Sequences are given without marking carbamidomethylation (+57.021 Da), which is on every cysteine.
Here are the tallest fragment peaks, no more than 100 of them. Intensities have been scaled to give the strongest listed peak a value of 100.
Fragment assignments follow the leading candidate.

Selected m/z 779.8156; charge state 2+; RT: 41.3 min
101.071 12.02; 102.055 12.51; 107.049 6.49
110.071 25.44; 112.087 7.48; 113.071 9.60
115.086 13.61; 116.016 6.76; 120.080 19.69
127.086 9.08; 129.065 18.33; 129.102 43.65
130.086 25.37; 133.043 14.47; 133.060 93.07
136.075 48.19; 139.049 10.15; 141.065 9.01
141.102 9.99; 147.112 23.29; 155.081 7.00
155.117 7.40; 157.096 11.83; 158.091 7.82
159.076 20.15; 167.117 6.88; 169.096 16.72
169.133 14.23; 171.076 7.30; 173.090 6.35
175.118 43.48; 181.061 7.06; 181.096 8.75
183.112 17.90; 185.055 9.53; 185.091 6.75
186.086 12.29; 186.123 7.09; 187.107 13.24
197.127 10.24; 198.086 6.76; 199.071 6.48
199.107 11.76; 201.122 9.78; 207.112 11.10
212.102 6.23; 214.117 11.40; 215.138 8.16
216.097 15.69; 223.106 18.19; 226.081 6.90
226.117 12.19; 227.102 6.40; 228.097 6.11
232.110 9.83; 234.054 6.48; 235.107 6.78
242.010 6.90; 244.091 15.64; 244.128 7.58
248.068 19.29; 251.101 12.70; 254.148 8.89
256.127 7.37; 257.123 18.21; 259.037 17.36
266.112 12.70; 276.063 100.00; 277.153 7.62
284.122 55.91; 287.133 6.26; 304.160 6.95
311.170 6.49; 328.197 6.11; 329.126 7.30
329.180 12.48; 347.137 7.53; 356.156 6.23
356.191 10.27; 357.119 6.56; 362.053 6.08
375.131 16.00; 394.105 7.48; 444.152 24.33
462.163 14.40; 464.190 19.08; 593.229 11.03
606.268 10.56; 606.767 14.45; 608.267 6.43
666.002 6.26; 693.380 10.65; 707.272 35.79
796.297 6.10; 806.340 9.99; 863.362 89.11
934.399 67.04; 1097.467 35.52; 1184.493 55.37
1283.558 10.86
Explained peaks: 175.118 y1 +R; 304.160 y2 +E; 464.190 y3 +C; 593.229 y4 +E; 707.272 y5 +N; 806.340 y6 +V; 863.362 y7 +G; 934.399 y8 +A; 1097.467 y9 +Y; 1184.493 y10 +S; 1283.558 y11 +V; 276.063 b2 +DC; 375.131 b3 +V; 462.163 b4 +S; 158.091 y1-NH3; 287.133 y2-NH3; 357.119 b3-H2O; 444.152 b4-H2O; 248.068 a2; 347.137 a3; 102.055 imm(E); 112.087 imm(R-NH3); 133.043 imm(C(cam)); 136.075 imm(Y)
Rank 1: DCVSYAGVNECER
Estimated probability: 0.99
PTMs: only the fixed ones | Precursor mass error: -1.4 ppm | Explained intensity: 41% | Protein match: EGF-like domain containing protein (Bma-mup-4, A0A4E9F8X6) | Residues: 1468-1480 | Organism: Brugia malayi | Measured neutral mass: 1557.617 Da | Stretches of unproven order: D1-C2

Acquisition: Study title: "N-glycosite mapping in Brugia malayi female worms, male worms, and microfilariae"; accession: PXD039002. Sample origin: Brugia malayi. Conditions of this sample: material: microfilariae; time: microfilariae; treatment: PNGase F deglycosylation in 18O water; extract: total tryptic peptides (no enrichment). The protease used was trypsin. Spectra from Q Exactive, fragmentation method HCD.